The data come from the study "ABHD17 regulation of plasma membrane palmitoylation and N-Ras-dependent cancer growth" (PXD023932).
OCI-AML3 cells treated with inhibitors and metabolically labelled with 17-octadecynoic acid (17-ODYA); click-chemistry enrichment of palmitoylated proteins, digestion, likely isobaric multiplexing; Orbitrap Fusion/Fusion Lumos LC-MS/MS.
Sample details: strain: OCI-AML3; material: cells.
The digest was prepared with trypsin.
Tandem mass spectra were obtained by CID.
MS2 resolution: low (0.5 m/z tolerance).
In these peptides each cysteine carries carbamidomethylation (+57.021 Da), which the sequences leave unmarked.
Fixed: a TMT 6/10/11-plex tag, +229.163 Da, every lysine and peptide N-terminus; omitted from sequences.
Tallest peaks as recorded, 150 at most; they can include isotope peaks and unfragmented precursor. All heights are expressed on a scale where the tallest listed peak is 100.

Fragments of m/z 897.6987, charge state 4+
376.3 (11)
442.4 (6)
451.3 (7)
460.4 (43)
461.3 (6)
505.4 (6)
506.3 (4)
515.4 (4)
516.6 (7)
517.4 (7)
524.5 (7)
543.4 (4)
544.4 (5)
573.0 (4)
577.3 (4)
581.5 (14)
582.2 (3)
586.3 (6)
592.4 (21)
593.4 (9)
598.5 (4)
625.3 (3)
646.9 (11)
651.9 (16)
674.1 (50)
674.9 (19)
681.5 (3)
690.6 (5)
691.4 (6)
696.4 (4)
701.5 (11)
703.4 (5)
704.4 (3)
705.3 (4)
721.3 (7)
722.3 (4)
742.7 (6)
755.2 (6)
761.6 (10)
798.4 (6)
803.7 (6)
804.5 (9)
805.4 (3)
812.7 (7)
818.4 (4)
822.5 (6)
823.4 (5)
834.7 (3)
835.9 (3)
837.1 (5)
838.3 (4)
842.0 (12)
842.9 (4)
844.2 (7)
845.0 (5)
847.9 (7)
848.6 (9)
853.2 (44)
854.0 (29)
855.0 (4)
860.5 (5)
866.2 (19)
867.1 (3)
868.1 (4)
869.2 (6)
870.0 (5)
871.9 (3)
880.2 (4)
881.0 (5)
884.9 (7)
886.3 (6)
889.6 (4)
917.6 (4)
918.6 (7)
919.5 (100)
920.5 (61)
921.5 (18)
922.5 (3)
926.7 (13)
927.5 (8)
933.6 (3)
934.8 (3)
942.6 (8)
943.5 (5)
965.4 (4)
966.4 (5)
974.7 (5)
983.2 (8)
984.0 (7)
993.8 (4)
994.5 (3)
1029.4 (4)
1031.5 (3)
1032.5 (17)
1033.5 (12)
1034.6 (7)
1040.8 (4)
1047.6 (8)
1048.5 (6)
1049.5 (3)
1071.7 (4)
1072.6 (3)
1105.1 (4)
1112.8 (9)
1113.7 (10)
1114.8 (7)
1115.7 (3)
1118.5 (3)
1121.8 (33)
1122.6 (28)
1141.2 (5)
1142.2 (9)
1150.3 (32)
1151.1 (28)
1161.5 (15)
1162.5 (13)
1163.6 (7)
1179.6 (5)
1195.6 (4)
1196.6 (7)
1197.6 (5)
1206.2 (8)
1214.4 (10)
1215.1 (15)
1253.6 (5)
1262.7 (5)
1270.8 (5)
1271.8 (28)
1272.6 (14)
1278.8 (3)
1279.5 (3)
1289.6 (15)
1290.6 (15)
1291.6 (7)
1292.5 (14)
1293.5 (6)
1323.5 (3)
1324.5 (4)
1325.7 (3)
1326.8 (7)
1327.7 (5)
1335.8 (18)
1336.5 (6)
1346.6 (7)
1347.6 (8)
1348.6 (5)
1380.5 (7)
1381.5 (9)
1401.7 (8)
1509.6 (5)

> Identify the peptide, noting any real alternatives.
VLTCTDLEQGPNFFLDFENAQPTESEK
Match confidence: firm, 99%

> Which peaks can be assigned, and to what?
376.3 y1 +K | 505.4 y2 +E | 592.4 y3 +S | 721.3 y4 +E | 822.5 y5 +T | 1047.6 y7 +QP | 1118.5 y8 +A | 942.6 y14++ | 1121.8 y17++ +PNF | 1150.3 y18++ +G | 1214.4 y19++ +Q | 442.4 b2 +VL | 543.4 b3 +T | 804.5 b5 +CT | 1032.5 b7 +DL | 1161.5 b8 +E | 581.5 b8++ | 1289.6 b9 +Q | 1346.6 b10 +G | 674.1 b10++ | 853.2 b13++ +PNF | 926.7 b14++ +F | 983.2 b15++ +L | 1112.8 y17-H2O++ | 460.4 y6++ or b6++ | 919.5 y6 or b6 | 593.4 y3 isotope | 722.3 y4 isotope | 1033.5 b7 isotope | 1048.5 y7 isotope | 1162.5 b8 isotope | 1290.6 b9 isotope

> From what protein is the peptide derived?
CYFIP-related Rac1 interactor B (CYRIB, Q9NUQ9), residues 7 to 33.

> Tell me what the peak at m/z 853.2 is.
The m/z 853.2 peak is b13++, meaning the first 13 residues (VLTCTDLEQGPNF), charge 2+.

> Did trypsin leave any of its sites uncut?
Count: 0.

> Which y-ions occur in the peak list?
y1, y2, y3, y4, y5, y7, y8, y14, y17, y18 and y19.